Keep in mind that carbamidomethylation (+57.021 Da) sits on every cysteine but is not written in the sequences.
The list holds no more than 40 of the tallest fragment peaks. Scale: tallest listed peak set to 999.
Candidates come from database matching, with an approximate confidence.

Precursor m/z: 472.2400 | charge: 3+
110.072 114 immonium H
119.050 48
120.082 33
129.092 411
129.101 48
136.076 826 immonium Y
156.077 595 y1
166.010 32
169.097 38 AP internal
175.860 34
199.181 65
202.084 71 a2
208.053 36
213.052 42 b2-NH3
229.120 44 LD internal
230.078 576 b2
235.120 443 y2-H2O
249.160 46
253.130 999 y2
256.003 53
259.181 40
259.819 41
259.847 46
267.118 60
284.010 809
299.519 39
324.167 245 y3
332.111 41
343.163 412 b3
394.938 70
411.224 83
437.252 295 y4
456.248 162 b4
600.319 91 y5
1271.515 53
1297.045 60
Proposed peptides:
* DNLLLDMYLAPH, probability 99%
PTMs: none
Error: +1.4 ppm
Protein match: COP9 signalosome complex subunit 1 (GPS1, Q13098)
Location: 350-361
Species: Homo sapiens
Measured neutral mass: 1413.698 Da
Residues whose order the peaks leave open: D1-N2, L5-M7

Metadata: This sample is of Homo sapiens origin. Which fragmentation method? HCD.